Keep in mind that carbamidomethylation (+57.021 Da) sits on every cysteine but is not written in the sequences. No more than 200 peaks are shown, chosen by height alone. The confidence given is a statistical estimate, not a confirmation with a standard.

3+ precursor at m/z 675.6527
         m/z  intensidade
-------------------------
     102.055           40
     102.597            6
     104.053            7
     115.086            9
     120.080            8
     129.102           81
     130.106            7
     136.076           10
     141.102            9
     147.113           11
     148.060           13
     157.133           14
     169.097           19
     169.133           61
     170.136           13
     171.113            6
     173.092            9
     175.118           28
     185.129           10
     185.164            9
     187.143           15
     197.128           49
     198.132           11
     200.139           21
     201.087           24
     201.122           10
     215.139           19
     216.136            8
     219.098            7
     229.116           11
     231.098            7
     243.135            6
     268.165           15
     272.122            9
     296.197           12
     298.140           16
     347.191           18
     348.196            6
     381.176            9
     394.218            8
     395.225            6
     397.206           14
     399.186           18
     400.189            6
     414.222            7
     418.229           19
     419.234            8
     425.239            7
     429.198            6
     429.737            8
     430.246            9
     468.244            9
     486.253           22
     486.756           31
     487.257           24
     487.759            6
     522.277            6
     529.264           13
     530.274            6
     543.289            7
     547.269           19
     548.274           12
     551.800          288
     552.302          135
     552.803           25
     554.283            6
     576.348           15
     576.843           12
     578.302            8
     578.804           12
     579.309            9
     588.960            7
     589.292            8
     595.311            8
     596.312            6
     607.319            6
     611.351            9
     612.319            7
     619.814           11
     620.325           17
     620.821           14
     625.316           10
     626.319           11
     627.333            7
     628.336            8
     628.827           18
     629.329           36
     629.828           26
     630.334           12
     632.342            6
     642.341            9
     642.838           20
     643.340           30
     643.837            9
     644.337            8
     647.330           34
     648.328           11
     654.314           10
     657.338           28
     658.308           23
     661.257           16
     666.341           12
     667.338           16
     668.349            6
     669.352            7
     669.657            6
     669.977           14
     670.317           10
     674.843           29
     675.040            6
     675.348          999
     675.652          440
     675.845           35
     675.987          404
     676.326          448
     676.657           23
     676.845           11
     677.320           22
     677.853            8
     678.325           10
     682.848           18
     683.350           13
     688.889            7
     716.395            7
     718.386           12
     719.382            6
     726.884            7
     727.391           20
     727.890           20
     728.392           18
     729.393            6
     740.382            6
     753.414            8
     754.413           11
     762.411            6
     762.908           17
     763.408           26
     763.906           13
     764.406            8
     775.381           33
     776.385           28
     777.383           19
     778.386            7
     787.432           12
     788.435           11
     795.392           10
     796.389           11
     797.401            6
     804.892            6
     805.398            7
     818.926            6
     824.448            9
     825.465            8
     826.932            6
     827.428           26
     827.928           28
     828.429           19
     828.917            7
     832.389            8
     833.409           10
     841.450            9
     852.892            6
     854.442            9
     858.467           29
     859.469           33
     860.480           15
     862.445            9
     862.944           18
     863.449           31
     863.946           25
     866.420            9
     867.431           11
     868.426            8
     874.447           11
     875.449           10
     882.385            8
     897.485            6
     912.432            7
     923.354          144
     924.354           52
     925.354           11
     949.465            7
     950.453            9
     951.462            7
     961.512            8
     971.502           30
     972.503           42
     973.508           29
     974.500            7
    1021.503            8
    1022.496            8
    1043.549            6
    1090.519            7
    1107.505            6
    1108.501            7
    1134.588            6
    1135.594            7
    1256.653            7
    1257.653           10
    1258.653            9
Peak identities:
y1 +R	175.118
y6	718.386
y7 +D	833.409
y9++ +IR	551.800
y11++ +FD	682.848
y14+++ +RED	588.960
b5	661.257
b7 +FD	923.354
y8-H2O	971.502
y8-H2O++	486.253
y9-NH3++	543.289
p-NH3+++	669.977
p+++	675.652
E immonium	102.055
M immonium	104.053
F immonium	120.080
y9++ isotope	552.302
y9++ 2nd isotope	552.803
y14+++ isotope	589.292
p-NH3+++ isotope	670.317
p+++ isotope	675.987
p+++ 2nd isotope	676.326
p+++ 3rd isotope	676.657
y11++ isotope	683.350
b7 isotope	924.354
b7 2nd isotope	925.354
Proposed sequence: MEREDFDIRDNQLTSR - 0.90
Calculated monoisotopic mass: 2023.9382 Da; Error: -0.9 ppm; Intensity explained: 40%; Bond coverage: 6 of 15; Source protein: Holliday junction branch migration complex subunit RuvB (ruvB, A0A139LLD9); Residues: 1-16; Taxon: Bacteroides intestinalis; Measured neutral mass: 2023.936 Da

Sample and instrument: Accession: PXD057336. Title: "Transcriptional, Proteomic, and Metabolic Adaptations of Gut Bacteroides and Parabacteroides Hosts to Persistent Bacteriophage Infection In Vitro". Peptides were produced with trypsin as the protease. Measured on Orbitrap Exploris 480 (HCD).